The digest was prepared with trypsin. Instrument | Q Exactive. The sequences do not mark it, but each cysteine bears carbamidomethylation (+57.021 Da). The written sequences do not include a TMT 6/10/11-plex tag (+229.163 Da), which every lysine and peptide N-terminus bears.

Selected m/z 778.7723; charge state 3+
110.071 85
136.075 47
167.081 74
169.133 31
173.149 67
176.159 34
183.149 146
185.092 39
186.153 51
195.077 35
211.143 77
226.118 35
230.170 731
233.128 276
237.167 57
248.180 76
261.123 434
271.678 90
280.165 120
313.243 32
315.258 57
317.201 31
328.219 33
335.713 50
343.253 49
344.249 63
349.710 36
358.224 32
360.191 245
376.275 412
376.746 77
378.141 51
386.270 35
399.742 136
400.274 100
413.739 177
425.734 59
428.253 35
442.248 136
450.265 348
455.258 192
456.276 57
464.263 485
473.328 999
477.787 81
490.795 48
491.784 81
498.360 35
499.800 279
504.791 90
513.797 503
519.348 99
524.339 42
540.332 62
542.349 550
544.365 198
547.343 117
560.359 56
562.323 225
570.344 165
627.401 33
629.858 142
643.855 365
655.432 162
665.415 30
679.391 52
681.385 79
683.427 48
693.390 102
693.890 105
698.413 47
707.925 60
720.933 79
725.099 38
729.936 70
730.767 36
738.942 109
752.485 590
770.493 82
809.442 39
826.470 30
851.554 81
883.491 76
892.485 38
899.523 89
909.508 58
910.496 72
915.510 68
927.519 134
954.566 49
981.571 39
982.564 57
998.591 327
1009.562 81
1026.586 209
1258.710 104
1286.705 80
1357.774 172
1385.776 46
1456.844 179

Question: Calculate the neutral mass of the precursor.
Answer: 2333.295 Da. Working: subtract the proton mass 1.00728 from the m/z, then multiply by 3.

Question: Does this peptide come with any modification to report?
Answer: Affirmative: phosphorylation on S14.

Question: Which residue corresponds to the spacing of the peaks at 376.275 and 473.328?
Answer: The gap equals 97.053 and corresponds to proline (P), which has a residue mass of 97.053.

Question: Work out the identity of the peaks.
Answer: y1 +K at 376.275 | y2 +P at 473.328 | y2 2+ at 237.167 | y5 2+ +PLS(ph) at 425.734 | b1 +R at 386.270 | b4 +SPQ at 698.413 | b4 2+ at 349.710 | b5 +Q at 826.470 | b5 2+ at 413.739 | b6 +T at 927.519 | b6 2+ at 464.263 | b7 +V at 1026.586 | b7 2+ at 513.797 | b8 2+ +P at 562.323 | b9 +Y at 1286.705 | b9 2+ at 643.855 | b10 +V at 1385.776 | b10 2+ at 693.390 | y3-H3PO4 at 542.349 | y3-H3PO4 2+ at 271.678 | y4-H3PO4 at 655.432 | y4-H3PO4 2+ at 328.219 | y5-H3PO4 at 752.485 | y5-H3PO4 2+ at 376.746 | y6-H3PO4 at 851.554 | b2-NH3 at 456.276 | b4-NH3 at 681.385 | b5-NH3 at 809.442 | b6-H2O at 909.508 | b6-NH3 at 910.496 | b6-H2O 2+ at 455.258 | b7-NH3 at 1009.562 | b7-H2O 2+ at 504.791 | a6 at 899.523 | a7 at 998.591 | a9 at 1258.710 | a10 at 1357.774 | int SP-H2O at 167.081 | int PL-CO at 183.149 | int SP at 185.092 | int PL at 211.143 | int PQ at 226.118 | int PY-CO at 233.128 | int PY at 261.123 | int VPY at 360.191 | int PLS(ph) at 378.141 | Imm-Y at 136.075 | cleaved tag at 230.170 | b10 2+ isotope at 693.890

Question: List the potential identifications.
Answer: RSPQQTVPYVVPLS(ph)PK (prob. 0.99)

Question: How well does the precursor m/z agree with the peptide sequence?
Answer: Against the calculated m/z of 778.7711, the error is +1.6 ppm.